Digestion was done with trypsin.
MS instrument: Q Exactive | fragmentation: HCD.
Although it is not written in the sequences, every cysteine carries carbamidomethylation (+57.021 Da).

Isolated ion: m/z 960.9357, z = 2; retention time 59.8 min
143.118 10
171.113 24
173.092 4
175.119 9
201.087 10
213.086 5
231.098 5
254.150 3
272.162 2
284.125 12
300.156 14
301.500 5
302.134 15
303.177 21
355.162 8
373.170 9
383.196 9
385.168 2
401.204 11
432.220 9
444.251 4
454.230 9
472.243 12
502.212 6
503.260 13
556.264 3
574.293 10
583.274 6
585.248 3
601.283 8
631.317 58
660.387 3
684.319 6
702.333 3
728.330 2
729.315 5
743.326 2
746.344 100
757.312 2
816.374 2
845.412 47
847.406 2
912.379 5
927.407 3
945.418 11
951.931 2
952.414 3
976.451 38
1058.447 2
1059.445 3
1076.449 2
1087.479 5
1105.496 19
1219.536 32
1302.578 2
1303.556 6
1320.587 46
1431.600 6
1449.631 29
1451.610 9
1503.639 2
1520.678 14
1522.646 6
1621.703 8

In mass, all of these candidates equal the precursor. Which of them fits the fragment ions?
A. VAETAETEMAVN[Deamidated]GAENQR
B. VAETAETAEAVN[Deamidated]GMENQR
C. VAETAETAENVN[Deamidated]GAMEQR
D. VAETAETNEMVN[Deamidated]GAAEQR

Option: D; peptide: VAETAETNEMVN[Deamidated]GAAEQR. Count the b and y ions that match: 13 for A, 13 for B, 14 for C and 24 for D.

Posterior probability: 0.99
Fragment annotation: a2 (143.118); b2 (171.113); TA internal (173.092); y1 (175.119); AE internal (201.087); ET-H2O internal (213.086); ET internal (231.098); a3 (272.162); AET-H2O internal (284.125); b3 (300.156); AET internal (302.134); y2 (303.177); AETA internal (373.170); b4-H2O (383.196); b4 (401.204); y3 (432.220); b5-H2O (454.230); b5 (472.243); y4 (503.260); y5 (574.293); b6-H2O (583.274); b6 (601.283); y6 (631.317); b7-H2O (684.319); b7 (702.333); y7-H2O (728.330); y7-NH3 (729.315); y7 (746.344); b8 (816.374); y8 (845.412); b9-H2O (927.407); b9 (945.418); prec-H2O++ (951.931); prec-NH3++ (952.414); y9 (976.451); b10-H2O (1058.447); b10-H2O isotope (1059.445); b10 (1076.449); y10-H2O (1087.479); y10 (1105.496); y11 (1219.536); y12-H2O (1302.578); y12-NH3 (1303.556); y12 (1320.587); y13 (1449.631); y14-NH3 (1503.639); y14 (1520.678); y15 (1621.703)